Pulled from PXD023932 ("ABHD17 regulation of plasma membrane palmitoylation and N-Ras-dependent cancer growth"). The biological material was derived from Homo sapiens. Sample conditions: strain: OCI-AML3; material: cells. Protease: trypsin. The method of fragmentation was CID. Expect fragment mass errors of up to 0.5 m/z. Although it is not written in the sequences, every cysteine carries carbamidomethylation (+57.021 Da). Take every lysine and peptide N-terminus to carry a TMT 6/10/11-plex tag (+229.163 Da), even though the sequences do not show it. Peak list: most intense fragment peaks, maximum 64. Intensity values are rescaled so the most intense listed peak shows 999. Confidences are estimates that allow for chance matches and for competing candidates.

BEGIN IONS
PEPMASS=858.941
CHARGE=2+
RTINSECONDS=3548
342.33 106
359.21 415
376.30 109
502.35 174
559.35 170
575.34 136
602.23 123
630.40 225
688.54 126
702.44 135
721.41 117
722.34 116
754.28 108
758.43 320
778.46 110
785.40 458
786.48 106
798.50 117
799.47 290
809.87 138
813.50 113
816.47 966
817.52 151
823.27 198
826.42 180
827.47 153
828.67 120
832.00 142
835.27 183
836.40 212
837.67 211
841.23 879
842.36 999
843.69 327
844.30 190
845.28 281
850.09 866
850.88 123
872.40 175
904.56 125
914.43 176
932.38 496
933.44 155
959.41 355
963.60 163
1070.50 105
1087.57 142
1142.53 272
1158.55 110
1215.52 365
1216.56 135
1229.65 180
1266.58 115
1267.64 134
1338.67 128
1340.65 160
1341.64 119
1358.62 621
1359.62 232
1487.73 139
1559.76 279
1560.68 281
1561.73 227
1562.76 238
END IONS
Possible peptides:
  GSQGAQSSPLSEPSR - very strong
Modifications: only the fixed ones; Elemental formula: C67[13C]4H118N21[15N]O27; Monoisotopic mass: 1715.8641 Da; Matched intensity: 46%; Bonds covered: 9 of 14; Protein match: WW domain binding protein 1-like (WBP1L, Q9NX94); Residues: 152-166; Taxon: Homo sapiens; Order not shown by the fragments: G1-Q3, P9-L10, P13-R15
What each peak is: {"y3": 359.21, "b3": 502.35, "b4": 559.35, "y5": 575.34, "a5": 602.23, "b5": 630.40, "b6": 758.43, "y7": 785.40, "y7 isotope": 786.48, "b7": 845.28, "precursor-H2O^2": 850.09, "y8": 872.40, "b8-H2O": 914.43, "b8": 932.38, "b8 isotope": 933.44, "y9": 959.41, "y10-NH3": 1070.50, "y10": 1087.57, "b10": 1142.53, "y11": 1158.55, "y12": 1215.52, "y12 isotope": 1216.56, "b11": 1229.65, "b12-H2O": 1340.65, "b12-H2O isotope": 1341.64, "b12": 1358.62, "b12 isotope": 1359.62}